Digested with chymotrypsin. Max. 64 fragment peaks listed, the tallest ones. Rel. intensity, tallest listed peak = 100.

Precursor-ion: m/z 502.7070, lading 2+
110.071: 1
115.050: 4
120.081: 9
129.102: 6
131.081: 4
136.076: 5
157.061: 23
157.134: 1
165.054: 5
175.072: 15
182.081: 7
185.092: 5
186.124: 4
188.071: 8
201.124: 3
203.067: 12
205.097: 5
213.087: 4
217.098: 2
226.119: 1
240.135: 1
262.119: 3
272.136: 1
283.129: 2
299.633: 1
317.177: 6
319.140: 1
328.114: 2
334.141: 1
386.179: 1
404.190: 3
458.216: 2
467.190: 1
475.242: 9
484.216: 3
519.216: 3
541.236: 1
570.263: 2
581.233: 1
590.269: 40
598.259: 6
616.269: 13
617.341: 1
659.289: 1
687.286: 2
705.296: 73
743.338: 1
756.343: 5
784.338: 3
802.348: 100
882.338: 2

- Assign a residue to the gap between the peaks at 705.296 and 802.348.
  The residue matching the gap of 97.052 is proline (P), residue mass 97.053.

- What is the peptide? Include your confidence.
  SDPDDRGGW
Certainty: confident, 99%

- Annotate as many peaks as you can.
  115.050 (int GG) | 175.072 (a2) | 185.092 (int DP-CO) | 203.067 (b2) | 205.097 (y1) | 213.087 (int DP) | 262.119 (y2) | 272.136 (int DR) | 319.140 (y3) | 328.114 (int DPD) | 386.179 (int DRGG) | 458.216 (y4-NH3) | 475.242 (y4) | 484.216 (int PDDR) | 541.236 (int PDDRG) | 590.269 (y5) | 598.259 (int PDDRGG) | 687.286 (y6-H2O) | 705.296 (y6) | 784.338 (y7-H2O) | 802.348 (y7)

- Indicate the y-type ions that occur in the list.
  y1, y2, y3, y4, y5, y6 and y7.

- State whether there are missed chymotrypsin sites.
  Zero.

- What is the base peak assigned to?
  The ion at m/z 802.348 is y7, corresponding to the last 7 residues (PDDRGGW), charge 1+.

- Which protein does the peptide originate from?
  Serine/threonine-protein phosphatase 2A catalytic subunit (let-92, G5EGK8), residues 210 to 218.